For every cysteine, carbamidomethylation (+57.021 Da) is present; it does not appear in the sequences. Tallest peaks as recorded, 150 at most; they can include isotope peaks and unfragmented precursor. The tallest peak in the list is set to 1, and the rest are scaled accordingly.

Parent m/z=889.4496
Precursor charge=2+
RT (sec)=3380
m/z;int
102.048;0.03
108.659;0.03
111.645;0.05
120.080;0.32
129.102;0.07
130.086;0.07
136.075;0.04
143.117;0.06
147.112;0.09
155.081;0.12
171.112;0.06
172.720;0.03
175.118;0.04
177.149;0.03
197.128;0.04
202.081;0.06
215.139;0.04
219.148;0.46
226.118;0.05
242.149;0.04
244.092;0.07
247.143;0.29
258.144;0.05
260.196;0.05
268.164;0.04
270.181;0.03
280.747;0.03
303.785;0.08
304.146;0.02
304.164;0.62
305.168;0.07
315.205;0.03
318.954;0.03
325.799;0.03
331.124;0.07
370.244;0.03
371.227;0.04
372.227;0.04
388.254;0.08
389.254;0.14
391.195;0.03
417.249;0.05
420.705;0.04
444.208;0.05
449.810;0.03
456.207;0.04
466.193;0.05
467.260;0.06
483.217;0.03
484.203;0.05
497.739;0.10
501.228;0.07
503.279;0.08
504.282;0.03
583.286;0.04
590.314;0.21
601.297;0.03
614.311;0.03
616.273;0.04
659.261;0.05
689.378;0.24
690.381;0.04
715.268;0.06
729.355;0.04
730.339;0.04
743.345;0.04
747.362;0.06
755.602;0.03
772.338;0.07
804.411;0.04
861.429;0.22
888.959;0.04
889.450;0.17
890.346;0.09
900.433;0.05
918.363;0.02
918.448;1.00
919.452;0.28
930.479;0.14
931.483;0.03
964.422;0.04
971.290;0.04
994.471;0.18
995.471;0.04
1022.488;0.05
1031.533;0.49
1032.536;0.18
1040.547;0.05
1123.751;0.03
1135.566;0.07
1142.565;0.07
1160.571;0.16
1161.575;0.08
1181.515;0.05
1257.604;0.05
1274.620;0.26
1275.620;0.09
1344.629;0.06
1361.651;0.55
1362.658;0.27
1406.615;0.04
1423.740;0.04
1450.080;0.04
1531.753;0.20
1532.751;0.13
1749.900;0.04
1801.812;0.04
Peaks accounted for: none made
Rank 1: unidentified
Measured neutral mass: 1776.885 Da

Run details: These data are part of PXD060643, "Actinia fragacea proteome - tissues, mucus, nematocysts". The sample was obtained from Actinia fragacea. Sample details: extract: SDT buffer protein extract, trypsin digest. Protease used: trypsin. Fragmentation by HCD; spectra measured on Q Exactive HF.